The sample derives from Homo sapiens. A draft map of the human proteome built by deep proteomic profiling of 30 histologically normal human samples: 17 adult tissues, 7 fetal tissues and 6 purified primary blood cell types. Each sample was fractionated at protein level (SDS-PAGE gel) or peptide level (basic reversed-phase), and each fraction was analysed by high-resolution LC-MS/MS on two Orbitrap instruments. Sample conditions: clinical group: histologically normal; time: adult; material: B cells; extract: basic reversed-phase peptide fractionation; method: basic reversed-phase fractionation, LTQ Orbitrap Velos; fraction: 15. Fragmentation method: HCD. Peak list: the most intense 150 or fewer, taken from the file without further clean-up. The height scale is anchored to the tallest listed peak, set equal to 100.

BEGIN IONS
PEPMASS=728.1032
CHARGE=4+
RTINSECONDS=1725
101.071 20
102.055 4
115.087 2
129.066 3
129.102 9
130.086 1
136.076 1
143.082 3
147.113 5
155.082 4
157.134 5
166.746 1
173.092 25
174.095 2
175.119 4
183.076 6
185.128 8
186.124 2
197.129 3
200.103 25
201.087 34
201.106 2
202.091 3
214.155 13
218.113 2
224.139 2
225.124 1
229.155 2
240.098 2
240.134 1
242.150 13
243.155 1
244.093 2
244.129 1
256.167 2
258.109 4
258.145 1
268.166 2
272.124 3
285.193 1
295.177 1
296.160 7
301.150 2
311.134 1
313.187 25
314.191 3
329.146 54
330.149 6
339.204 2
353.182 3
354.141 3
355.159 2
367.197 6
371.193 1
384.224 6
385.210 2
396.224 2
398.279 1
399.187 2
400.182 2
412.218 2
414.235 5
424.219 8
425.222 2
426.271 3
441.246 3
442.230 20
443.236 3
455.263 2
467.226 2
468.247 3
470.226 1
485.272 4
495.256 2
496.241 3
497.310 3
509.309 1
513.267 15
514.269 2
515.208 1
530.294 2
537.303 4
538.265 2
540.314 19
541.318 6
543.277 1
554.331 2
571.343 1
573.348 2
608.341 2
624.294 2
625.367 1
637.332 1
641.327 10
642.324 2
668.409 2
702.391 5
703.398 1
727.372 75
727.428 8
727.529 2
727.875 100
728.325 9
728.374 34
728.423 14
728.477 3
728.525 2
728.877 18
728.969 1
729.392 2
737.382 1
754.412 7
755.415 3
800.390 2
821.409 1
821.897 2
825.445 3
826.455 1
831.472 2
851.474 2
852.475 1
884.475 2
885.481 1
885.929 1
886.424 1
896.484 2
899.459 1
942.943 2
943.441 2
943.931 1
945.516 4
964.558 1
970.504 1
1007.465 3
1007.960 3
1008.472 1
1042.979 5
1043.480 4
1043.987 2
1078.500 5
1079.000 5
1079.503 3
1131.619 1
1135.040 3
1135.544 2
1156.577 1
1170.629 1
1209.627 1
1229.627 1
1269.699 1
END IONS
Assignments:
101.071 → Q immonium
102.055 → E immonium
115.087 → int. AA-CO
129.102 → y_1-H2O
130.086 → y_1-NH3
136.076 → Y immonium
143.082 → int. AA
147.113 → y_1
157.134 → int. LA-CO
173.092 → a_2
174.095 → a_2 isotope
183.076 → b_2-H2O
185.128 → int. LA
200.103 → int. AQ
201.087 → b_2
201.106 → int. AQ isotope
202.091 → b_2 isotope
214.155 → int. QL-CO
240.098 → int. EQ-H2O
242.150 → int. QL
243.155 → int. QL isotope
244.093 → int. EN
256.167 → int. IAA
258.109 → int. EQ
258.145 → y_2-NH3
272.124 → int. AAE
301.150 → a_3
311.134 → b_3-H2O
313.187 → int. QLA
314.191 → int. QLA isotope
329.146 → b_3
330.149 → b_3 isotope
353.182 → int. EQL-H2O
354.141 → int. EHS
371.193 → int. EQL
384.224 → int. AQIA
385.210 → int. IAAE
414.235 → a_4
424.219 → b_4-H2O
425.222 → b_4-H2O isotope
426.271 → int. LAQI
441.246 → int. QLAQ
442.230 → b_4
443.236 → b_4 isotope
485.272 → a_5
495.256 → b_5-H2O
496.241 → b_5-NH3
513.267 → b_5
514.269 → b_5 isotope
540.314 → y_5
541.318 → y_5 isotope
624.294 → b_6-NH3
641.327 → b_6
642.324 → b_6 isotope
668.409 → y_6
737.382 → b_7-NH3
754.412 → b_7
755.415 → b_7 isotope
825.445 → b_8
826.455 → b_8 isotope
831.472 → y_7
896.484 → b_9
942.943 → y_16++
943.441 → y_16++ isotope
945.516 → y_8
1007.465 → y_17++
1007.960 → y_17++ isotope
1042.979 → y_18++
1043.480 → y_18++ isotope
1043.987 → y_18++ 2nd isotope
1078.500 → y_19++
1079.000 → y_19++ isotope
1079.503 → y_19++ 2nd isotope
1131.619 → y_10
1135.040 → y_20++
1135.544 → y_20++ isotope
Putative IDs: {"AEQLAQIAAENEEDEHSVNYKPPAQK": "99%"}
Modifications: none
Calculated mass: 2908.3839 Da
Error: -0.1 ppm
Matched intensity: 55%
Backbone bonds with an ion: 15 of 25
Protein match: Rho GDP-dissociation inhibitor 1 (ARHGDIA, P52565)
Location: 8-33
Organism: Homo sapiens
Observed mass: 2908.384 Da